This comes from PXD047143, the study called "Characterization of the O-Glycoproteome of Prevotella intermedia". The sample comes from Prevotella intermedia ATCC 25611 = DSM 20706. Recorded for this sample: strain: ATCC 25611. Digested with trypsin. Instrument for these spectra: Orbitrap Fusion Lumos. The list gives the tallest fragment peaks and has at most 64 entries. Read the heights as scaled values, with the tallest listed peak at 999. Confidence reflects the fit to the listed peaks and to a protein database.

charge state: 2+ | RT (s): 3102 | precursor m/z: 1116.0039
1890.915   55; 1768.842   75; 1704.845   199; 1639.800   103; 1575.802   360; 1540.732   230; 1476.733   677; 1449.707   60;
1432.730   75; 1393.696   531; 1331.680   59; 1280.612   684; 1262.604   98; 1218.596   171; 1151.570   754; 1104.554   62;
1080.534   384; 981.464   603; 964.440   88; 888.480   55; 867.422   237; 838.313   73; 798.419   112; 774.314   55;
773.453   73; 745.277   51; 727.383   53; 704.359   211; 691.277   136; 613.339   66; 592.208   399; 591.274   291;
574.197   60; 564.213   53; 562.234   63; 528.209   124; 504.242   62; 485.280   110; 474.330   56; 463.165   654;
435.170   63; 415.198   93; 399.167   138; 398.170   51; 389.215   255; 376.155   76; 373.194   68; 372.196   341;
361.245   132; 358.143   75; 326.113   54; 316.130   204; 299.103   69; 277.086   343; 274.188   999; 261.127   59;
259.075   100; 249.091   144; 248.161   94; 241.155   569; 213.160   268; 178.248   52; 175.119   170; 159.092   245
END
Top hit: M[Oxidation]EWEVM[Oxidation]LEAVNYLSDDVR
Chance of being right: 99%
Other contenders: -
Modified residues: oxidation on M1 and oxidation on M6
Molecular formula: C96H147N23O34S2
Precursor error: +0.5 ppm
Intensity explained: 79%
Bond coverage: 16 of 17
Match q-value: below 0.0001
Residues the ladder does not order: M1-E2
Ion assignments:
159.092  imm(W)
175.119  y1
249.091  a2
259.075  b2-H2O
261.127  M[Oxidation]L internal
274.188  y2
277.086  b2
316.130  EW internal
358.143  EVM[Oxidation]-H2O internal
376.155  EVM[Oxidation] internal
389.215  y3
399.167  b3-CH4SO
415.198  WEV internal
435.170  a3
463.165  b3
504.242  y4
528.209  b4-CH4SO
562.234  WEVM[Oxidation] internal
564.213  a4
574.197  b4-H2O
591.274  y5
592.208  b4
691.277  b5
704.359  y6
774.314  b6-CH4SO
838.313  b6
867.422  y7
964.440  y8-NH3
981.464  y8
1080.534  y9
1151.570  y10
1262.604  y11-H2O
1280.612  y11
1393.696  y12
1476.733  y13-CH4SO
1540.732  y13
1575.802  y14-CH4SO
1639.800  y14
1704.845  y15-CH4SO
1768.842  y15
1890.915  y16-CH4SO